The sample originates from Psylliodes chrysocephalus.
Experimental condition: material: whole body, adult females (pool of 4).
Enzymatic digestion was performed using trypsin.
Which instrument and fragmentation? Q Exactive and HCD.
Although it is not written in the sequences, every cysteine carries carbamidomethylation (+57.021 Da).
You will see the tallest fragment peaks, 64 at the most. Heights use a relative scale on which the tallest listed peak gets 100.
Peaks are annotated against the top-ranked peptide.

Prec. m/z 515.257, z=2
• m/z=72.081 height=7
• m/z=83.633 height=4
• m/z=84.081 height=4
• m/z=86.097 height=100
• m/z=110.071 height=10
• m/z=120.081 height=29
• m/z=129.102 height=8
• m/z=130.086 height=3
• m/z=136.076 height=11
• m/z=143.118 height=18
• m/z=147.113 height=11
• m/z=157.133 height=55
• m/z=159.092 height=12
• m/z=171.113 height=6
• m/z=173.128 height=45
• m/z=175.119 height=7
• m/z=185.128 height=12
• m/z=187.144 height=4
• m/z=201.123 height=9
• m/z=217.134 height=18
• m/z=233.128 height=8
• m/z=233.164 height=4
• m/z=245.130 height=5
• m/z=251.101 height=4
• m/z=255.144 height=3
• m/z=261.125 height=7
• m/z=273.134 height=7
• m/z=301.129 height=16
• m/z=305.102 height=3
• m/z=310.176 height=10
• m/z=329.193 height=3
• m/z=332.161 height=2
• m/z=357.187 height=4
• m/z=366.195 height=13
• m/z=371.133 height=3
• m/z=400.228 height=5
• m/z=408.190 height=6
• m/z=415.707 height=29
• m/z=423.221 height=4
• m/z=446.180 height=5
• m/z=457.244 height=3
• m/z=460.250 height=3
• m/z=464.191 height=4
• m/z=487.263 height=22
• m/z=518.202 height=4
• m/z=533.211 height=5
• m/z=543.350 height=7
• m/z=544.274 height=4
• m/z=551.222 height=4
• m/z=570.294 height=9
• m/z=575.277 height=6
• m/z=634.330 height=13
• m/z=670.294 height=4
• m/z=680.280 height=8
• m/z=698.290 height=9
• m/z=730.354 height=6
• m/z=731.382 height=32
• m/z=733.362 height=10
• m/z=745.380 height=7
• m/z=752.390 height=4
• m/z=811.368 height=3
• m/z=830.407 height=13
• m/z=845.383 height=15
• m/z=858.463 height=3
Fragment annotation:
  147.113 y1
  310.176 y2
  457.244 y3
  544.274 y4
  730.354 y5
  845.383 y6
  185.128 b2
  129.102 y1-H2O
  130.086 y1-NH3
  157.133 a2
  84.081 immonium K-NH3
  86.097 immonium L/I
  120.081 immonium F
  136.076 immonium Y
  159.092 immonium W
Proposed peptide: AIDWSFYK
Confidence: fairly high
Modifications: none
Calculated mass: 1028.4967 Da
Bond coverage: 6 of 7
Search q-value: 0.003
Organism: Psylliodes chrysocephalus
Precursor neutral mass: 1028.499 Da
Order not shown by the fragments: A1-I2